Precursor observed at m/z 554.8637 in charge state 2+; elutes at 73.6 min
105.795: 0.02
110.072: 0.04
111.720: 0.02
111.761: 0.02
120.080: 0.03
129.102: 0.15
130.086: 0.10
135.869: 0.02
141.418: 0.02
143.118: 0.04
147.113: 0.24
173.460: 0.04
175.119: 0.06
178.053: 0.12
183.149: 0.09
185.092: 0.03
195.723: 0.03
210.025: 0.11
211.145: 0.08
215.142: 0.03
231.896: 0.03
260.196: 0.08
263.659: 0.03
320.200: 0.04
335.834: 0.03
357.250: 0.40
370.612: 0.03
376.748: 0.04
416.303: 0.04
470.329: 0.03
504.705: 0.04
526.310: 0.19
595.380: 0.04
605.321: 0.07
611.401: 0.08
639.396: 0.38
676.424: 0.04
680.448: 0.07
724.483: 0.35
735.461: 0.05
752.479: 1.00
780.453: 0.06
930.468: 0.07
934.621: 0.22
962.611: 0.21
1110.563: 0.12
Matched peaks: 752.479 b6; 357.250 y3; 639.396 b5; 724.483 a6; 147.113 y1; 934.621 a8; 962.611 b8; 526.310 b4; 129.102 y1-18; 130.086 y1-17; 183.149 int LP-28; 611.401 a5; 211.145 int LP; 260.196 y2; 735.461 b6-17; 320.200 b5^2; 376.748 b6^2; 470.329 y4; 263.659 b4^2
First choice: RLQQLLPLK (0.99)
Modified residues: none | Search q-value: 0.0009 | From protein: Vitamin K-dependent gamma-carboxylase (GGCX, P38435) | Taxon: Homo sapiens | Observed mass: 1107.713 Da | Residues the ladder does not order: R1-Q4

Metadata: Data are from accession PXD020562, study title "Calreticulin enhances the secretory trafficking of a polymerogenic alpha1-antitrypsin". Source organism: Homo sapiens. Experimental condition: strain: Huh7.5; material: hepatoma cells; treatment: transfected with eYFP-ATZ; extract: GFP-Trap pull-down of eYFP-ATZ. Digestion enzyme: trypsin. Method used for fragmentation: HCD.